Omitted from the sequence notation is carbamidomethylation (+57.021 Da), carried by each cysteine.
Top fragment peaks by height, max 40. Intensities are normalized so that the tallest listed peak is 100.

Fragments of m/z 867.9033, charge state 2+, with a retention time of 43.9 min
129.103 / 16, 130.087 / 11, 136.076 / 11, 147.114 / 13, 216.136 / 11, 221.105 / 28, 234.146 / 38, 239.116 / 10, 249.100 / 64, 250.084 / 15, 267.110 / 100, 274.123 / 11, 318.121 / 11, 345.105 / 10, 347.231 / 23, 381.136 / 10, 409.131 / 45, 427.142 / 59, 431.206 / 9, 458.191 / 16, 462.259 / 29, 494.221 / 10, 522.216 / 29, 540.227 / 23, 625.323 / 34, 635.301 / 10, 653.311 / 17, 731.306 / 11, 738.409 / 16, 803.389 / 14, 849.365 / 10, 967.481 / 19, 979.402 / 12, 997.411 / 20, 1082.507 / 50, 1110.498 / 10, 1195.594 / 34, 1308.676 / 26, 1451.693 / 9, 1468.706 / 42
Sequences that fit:
  EHCLIDNDIYDLSK (0.99)
PTMs: only the fixed ones
Calculated monoisotopic mass: 1733.7931 Da
Share of listed intensity explained: 89%
Cleavages seen: 12 of 13
Precursor neutral mass: 1733.792 Da
Order not shown by the fragments: N7-D8
Assignments:
129.103 / 16 (y1-H2O), 130.087 / 11 (y1-NH3), 136.076 / 11 (Imm-Y), 147.114 / 13 (y1), 216.136 / 11 (y2-H2O), 221.105 / 28 (?), 234.146 / 38 (y2), 239.116 / 10 (a2), 249.100 / 64 (b2-H2O), 250.084 / 15 (?), 267.110 / 100 (b2), 274.123 / 11 (internal-CL), 318.121 / 11 (?), 345.105 / 10 (internal-DND), 347.231 / 23 (y3), 381.136 / 10 (?), 409.131 / 45 (b3-H2O), 427.142 / 59 (b3), 431.206 / 9 (?), 458.191 / 16 (internal-IDND), 462.259 / 29 (y4), 494.221 / 10 (?), 522.216 / 29 (b4-H2O), 540.227 / 23 (b4), 625.323 / 34 (y5), 635.301 / 10 (b5-H2O), 653.311 / 17 (b5), 731.306 / 11 (?), 738.409 / 16 (y6), 803.389 / 14 (y13^2), 849.365 / 10 (?), 967.481 / 19 (y8), 979.402 / 12 (b8-H2O), 997.411 / 20 (b8), 1082.507 / 50 (y9), 1110.498 / 10 (b9), 1195.594 / 34 (y10), 1308.676 / 26 (y11), 1451.693 / 9 (y12-NH3), 1468.706 / 42 (y12)

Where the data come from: The enzyme used for digestion was trypsin. Fragment spectra were generated by HCD and measured on Orbitrap Exploris 480.